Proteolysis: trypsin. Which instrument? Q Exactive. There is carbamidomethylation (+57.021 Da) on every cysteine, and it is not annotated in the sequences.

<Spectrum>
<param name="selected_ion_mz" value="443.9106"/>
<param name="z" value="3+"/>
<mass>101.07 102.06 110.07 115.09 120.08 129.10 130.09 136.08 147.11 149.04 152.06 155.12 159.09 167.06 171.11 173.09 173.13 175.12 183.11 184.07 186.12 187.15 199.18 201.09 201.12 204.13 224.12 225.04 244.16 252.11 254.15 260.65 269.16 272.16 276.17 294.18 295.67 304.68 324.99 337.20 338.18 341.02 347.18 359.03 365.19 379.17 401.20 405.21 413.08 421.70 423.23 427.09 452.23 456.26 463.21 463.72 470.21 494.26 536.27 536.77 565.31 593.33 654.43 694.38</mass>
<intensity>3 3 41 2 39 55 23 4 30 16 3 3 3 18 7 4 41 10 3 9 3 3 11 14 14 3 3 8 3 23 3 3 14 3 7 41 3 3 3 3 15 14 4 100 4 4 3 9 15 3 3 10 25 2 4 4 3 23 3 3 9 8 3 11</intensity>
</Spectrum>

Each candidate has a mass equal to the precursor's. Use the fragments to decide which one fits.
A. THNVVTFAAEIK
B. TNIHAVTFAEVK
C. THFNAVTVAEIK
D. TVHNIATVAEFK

D

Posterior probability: 99%
Explained peaks:
  102.06 immonium E
  110.07 immonium H
  120.08 immonium F
  129.10 y1-H2O
  130.09 y1-NH3
  147.11 y1
  171.11 internal VA
  173.09 internal AT
  173.13 a2
  183.11 b2-H2O
  201.09 internal AE
  201.12 b2
  224.12 internal HN-CO
  252.11 internal HN
  254.15 internal ATV-H2O
  272.16 internal ATV
  276.17 y2-H2O
  294.18 y2
  338.18 b3
  365.19 internal HNI
  401.20 internal TVAE
  405.21 y3-H2O
  452.23 b4
  494.26 y4
  565.31 b5
  593.33 y5
  694.38 y6